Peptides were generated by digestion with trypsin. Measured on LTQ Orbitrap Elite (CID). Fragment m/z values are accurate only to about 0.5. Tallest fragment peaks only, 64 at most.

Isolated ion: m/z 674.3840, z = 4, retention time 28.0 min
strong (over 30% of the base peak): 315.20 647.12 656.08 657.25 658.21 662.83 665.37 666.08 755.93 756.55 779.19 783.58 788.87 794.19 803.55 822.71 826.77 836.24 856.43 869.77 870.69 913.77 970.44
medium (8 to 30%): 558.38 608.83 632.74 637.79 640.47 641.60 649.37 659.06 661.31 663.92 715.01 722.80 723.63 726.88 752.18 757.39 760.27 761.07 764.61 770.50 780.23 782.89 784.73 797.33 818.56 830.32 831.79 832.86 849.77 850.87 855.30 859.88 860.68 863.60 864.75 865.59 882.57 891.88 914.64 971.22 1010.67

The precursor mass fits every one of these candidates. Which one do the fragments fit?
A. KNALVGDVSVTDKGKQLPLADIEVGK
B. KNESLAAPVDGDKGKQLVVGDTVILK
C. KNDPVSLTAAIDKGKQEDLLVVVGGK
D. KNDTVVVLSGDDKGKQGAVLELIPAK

Answer D: KNDTVVVLSGDDKGKQGAVLELIPAK.

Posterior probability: 0.99
Fragment annotation:
mz,ion
315.20,y3
783.58,y7
882.57,y8
1010.67,y10
662.83,y13++
726.88,y14++
913.77,y18++
970.44,y19++
647.12,y19+++
856.43,y25+++
558.38,b5
657.25,b6
756.55,b7
715.01,b14++
779.19,b15++
826.77,b24+++
865.59,y8-NH3
869.77,y17++ or b8
757.39,b7 13C